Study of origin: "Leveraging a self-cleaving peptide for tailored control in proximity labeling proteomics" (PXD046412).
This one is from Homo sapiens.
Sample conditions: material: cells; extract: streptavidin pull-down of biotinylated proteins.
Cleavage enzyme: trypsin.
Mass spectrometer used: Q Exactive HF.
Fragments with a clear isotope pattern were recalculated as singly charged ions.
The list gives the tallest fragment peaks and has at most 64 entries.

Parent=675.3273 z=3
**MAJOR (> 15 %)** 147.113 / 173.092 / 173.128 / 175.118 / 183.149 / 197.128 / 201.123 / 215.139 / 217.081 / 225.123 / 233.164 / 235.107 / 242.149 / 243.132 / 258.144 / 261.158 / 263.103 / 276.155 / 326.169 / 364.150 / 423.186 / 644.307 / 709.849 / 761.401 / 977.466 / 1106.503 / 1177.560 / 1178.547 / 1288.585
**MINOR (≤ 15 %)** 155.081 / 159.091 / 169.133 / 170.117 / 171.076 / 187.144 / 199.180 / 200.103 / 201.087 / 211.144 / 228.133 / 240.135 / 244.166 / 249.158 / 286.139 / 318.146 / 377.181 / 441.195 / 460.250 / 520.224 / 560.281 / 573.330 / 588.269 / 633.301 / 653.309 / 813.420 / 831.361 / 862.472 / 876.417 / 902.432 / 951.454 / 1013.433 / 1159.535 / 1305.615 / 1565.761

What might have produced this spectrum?
ELTDFLQAETDKLEDEK (99%)

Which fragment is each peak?
147.113 is y1, 276.155 is y2, 520.224 is y4, 633.301 is y5, 761.401 is y6, 876.417 is y7, 977.466 is y8, 1106.503 is y9, 1177.560 is y10, 1305.615 is y11, 653.309 is y11^2+, 709.849 is y12^2+, 1565.761 is y13, 243.132 is b2, 258.144 is y2-H2O, 1159.535 is y10-H2O, 1288.585 is y11-NH3, 644.307 is y11-H2O^2+, 225.123 is b2-H2O, 326.169 is b3-H2O, 441.195 is b4-H2O, 588.269 is b5-H2O, 215.139 is a2, 173.092 is internal AE-CO, 200.103 is internal QA, 201.087 is internal AE, 217.081 is internal TD, 233.164 is internal FL-CO, 235.107 is internal DF-CO, 242.149 is internal LQ, 261.158 is internal FL, 263.103 is internal DF, 364.150 is internal TDF, 460.250 is internal FLQA

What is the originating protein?
Fos-related antigen 1 (FOSL1, P15407), residues 128 to 144.

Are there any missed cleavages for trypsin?
The enzyme failed to cut after K12, giving a count of 1.